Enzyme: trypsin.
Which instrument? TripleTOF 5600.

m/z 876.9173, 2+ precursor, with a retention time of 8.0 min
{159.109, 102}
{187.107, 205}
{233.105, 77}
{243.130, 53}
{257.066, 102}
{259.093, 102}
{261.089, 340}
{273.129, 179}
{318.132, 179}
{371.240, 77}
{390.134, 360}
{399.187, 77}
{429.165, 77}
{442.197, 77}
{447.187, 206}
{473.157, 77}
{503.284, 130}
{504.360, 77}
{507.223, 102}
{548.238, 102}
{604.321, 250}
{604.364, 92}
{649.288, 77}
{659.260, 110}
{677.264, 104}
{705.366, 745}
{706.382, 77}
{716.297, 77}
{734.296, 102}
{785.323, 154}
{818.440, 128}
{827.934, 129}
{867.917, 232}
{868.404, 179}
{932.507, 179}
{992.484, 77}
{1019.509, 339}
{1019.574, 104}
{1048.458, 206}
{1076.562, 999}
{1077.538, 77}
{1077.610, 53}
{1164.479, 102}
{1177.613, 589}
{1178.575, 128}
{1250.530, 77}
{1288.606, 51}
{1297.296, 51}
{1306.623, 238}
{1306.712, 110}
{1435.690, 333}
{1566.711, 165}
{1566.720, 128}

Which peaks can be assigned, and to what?
503.284 y4, 604.321 y5, 705.366 y6, 932.507 y8, 1076.562 y10, 1177.613 y11, 1306.623 y12, 1435.690 y13, 1566.720 y14, 187.107 b2, 447.187 b4, 734.296 b7, 1048.458 b10, 659.260 b6-H2O, 716.297 b7-H2O, 867.917 precursor-H2O++, 868.404 precursor-NH3++, 259.093 internal EE, 261.089 internal ME, 390.134 internal MEE

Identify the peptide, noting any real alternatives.
- SVMEETGSNITTDQLK, firm, 99%

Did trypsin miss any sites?
Count: 0.

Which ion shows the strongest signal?
m/z 1076.562 represents y10, namely the last 10 residues (GSNITTDQLK), charge 1+.

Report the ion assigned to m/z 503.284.
The peak at m/z 503.284 is the ion y4, which here means the last 4 residues (DQLK), charge 1+.